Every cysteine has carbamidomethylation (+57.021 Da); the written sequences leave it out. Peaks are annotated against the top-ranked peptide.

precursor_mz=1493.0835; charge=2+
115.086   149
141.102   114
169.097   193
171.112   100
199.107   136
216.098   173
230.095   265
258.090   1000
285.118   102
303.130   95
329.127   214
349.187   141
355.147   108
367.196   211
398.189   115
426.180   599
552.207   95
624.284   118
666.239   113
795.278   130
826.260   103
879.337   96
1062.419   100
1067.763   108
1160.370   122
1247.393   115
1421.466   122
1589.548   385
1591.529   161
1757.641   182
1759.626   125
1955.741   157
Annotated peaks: {"552.207": "y4", "666.239": "y6", "826.260": "y7", "1160.370": "y10", "1247.393": "y11", "1421.466": "y13", "1589.548": "y15", "795.278": "y15^2", "1757.641": "y17", "879.337": "y17^2", "1955.741": "y19", "1062.419": "y21^2", "285.118": "internal-SSQ-H2O", "303.130": "internal-SSQ", "329.127": "internal-APC", "367.196": "internal-PAPT", "426.180": "internal-APCP", "624.284": "internal-PCPAPT"}
ID: GSSQSSAPCPAPTPAPASSSSSCCGGGCCR (0.90)
PTMs: only the fixed ones; Formula: C112H181N39O47S5; Matched intensity: 51%; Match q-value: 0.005; Protein: Cysteine-rich C-terminal 1 (Crct1, Q6PAI5); Organism: Mus musculus; Neutral mass: 2984.152 Da

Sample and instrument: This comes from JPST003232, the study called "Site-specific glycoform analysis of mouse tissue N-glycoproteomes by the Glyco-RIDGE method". The sample was prepared from Mus musculus. Conditions of this sample: material: stomach. Protease: trypsin. Tandem mass spectra were obtained on LTQ Orbitrap Velos.